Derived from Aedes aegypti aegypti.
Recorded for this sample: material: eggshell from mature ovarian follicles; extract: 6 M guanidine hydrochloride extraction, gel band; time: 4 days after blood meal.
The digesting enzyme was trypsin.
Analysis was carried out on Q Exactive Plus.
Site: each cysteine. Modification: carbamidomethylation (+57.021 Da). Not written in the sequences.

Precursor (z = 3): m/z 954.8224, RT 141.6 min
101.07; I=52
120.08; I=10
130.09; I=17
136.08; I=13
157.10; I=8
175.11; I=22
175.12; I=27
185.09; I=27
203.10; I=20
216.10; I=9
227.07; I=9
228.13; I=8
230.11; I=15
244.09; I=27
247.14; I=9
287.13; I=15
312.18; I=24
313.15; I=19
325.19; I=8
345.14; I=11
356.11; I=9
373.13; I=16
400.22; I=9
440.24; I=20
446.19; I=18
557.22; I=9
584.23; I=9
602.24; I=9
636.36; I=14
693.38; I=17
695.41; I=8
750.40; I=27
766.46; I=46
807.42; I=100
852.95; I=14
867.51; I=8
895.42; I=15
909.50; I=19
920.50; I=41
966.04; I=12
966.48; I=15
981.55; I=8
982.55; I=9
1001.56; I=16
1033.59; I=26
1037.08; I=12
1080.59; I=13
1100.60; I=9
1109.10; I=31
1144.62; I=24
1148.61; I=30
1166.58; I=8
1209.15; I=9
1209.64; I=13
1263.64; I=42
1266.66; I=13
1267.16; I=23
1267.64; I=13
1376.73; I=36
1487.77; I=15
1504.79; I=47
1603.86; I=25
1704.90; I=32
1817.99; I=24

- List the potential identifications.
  {"TTQDEAGSAAILTVQLDDLLGGGPVQHR": "99%"}

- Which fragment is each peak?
  y1 175.12
y2 312.18
y3 440.24
y5 636.36
y6 693.38
y7 750.40
y8 807.42
y9 920.50
y10 1033.59
y11 1148.61
y12 1263.64
y13 1376.73
y14 1504.79
y15 1603.86
y16 1704.90
y16++ 852.95
y17 1817.99
y17++ 909.50
y18++ 966.04
y19++ 1001.56
y20++ 1037.08
y21++ 1080.59
y22++ 1109.10
y23++ 1144.62
y25++ 1266.66
b2 203.10
b4 446.19
y14-NH3 1487.77
b2-H2O 185.09
b3-H2O 313.15
b5-H2O 557.22
a2 175.11
int. AGS 216.10
int. VQ 228.13
int. TQ 230.11
int. QD 244.09
int. AGSA 287.13
int. PVQ 325.19
int. TQD 345.14
int. QDE 373.13
imm(Q) 101.07
y25++ iso1 1267.16

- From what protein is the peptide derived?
  AAEL006102-PA (AaeL_AAEL006102, Q177L3), residues 97 to 124 (other genes whose proteins hold it: 2).

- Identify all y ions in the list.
  y1, y2, y3, y5, y6, y7, y8, y9, y10, y11, y12, y13, y14, y15, y16, y17, y18, y19, y20, y21, y22, y23 and y25.

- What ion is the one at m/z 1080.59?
  m/z 1080.59 is y21++: the last 21 residues (SAAILTVQLDDLLGGGPVQHR), charge 2+.